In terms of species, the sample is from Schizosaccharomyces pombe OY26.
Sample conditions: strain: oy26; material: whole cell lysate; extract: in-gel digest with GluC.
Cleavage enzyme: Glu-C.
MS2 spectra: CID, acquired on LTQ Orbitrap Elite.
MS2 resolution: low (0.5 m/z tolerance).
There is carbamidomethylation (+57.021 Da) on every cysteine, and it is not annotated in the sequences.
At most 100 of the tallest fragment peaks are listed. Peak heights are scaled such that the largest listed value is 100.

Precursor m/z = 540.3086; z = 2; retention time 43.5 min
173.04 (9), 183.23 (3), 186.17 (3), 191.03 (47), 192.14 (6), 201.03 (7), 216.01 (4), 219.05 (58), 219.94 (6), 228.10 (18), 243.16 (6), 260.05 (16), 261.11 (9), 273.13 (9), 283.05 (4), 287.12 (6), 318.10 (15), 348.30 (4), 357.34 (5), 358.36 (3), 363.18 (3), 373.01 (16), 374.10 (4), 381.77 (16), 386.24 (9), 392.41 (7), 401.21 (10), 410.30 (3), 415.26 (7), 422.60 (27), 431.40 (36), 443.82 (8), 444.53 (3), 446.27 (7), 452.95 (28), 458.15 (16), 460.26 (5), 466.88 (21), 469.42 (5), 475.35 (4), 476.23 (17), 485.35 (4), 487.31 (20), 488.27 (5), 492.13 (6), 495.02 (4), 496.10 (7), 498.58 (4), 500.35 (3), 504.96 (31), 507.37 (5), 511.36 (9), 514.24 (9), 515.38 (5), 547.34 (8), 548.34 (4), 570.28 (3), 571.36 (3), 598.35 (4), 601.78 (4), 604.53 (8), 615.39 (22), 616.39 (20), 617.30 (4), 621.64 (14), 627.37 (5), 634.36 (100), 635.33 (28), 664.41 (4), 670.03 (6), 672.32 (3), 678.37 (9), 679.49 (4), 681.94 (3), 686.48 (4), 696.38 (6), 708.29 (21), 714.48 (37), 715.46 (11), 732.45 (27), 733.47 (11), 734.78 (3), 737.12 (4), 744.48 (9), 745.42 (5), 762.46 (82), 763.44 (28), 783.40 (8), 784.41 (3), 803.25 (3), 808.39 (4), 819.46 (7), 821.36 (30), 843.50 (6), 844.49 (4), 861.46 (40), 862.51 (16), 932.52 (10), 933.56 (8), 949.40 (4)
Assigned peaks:
y2 +LE 261.11
y3 +S 348.30
y4 +K 476.23
y6 +TG 634.36
y7 +K 762.46
y7++ 381.77
y8 +V 861.46
y8++ 431.40
y9++ +F 504.96
b2 +AF 219.05
b3 +V 318.10
b4 +K 446.27
b5 +T 547.34
b7 +GK 732.45
b8 +S 819.46
b9 +L 932.52
b9++ 466.88
y2-H2O 243.16
y8-H2O 843.50
b2-H2O 201.03
b7-H2O 714.48
a2 191.03
b5 M+1 548.34
y6 M+1 635.33
b7-H2O M+1 715.46
b7 M+1 733.47
y7 M+1 763.44
y8 M+1 862.51
Shortlist:
1) AFVKTGKSLE | near certain, 99%
Modifications: none
Chemical formula: C49H82N12O15
Theoretical neutral mass: 1078.6023 Da
Bond coverage: 9 of 9
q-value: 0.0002
From protein: Glycerol-3-phosphate dehydrogenase [NAD(+)] 1 (gpd1, P21696)
Protein positions: 303-312
Species: Schizosaccharomyces pombe
Precursor neutral mass: 1078.603 Da